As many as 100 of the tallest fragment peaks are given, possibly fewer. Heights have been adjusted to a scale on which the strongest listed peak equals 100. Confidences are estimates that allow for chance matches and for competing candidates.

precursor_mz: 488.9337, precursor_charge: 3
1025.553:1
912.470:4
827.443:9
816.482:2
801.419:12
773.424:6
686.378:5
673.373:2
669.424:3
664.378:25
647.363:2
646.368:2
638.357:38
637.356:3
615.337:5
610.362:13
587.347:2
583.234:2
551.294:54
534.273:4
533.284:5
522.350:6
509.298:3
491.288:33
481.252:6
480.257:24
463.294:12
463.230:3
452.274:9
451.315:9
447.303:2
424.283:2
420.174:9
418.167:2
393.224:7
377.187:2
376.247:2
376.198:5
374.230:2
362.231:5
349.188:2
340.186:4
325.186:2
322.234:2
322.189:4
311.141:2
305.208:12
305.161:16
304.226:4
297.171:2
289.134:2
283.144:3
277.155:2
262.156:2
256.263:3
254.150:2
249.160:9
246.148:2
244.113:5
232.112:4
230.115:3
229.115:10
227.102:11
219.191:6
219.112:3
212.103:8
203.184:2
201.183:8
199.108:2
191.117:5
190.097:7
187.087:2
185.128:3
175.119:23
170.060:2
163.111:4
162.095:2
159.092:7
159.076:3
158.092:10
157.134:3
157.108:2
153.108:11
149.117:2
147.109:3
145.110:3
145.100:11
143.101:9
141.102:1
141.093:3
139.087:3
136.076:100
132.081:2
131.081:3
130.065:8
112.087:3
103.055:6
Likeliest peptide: (itraq8)-WFYIASAFR (high, 99%)
Modified residues: an iTRAQ 8-plex tag on the N-terminus
Formula: C66[13C]7H101N16[15N]O15
Error: -5.2 ppm
Matched intensity: 64%
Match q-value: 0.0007
Order not shown by the fragments: none
Annotation:
- 175.119: y1
- 322.189: y2
- 393.224: y3
- 480.257: y4
- 551.294: y5
- 664.378: y6
- 827.443: y7
- 491.288: b1
- 638.357: b2
- 801.419: b3
- 157.108: y1-H2O
- 158.092: y1-NH3
- 305.161: y2-NH3
- 376.198: y3-NH3
- 463.230: y4-NH3
- 533.284: y5-H2O
- 646.368: y6-H2O
- 463.294: a1
- 610.362: a2
- 773.424: a3
- 131.081: internal-AS-CO
- 157.134: internal-IA-CO
- 159.076: internal-AS
- 185.128: internal-IA
- 191.117: internal-AF-CO
- 212.103: internal-ASA-H2O
- 219.112: internal-AF
- 230.115: internal-ASA
- 249.160: internal-YI-CO
- 277.155: internal-YI
- 283.144: internal-FY-CO
- 311.141: internal-FY
- 112.087: immonium R-NH3
- 136.076: immonium Y
- 159.092: immonium W

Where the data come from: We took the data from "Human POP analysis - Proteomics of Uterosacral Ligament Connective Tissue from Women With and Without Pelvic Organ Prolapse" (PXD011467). Species of origin: Homo sapiens. The digest was prepared with trypsin. Mass spectrometer used: Q Exactive.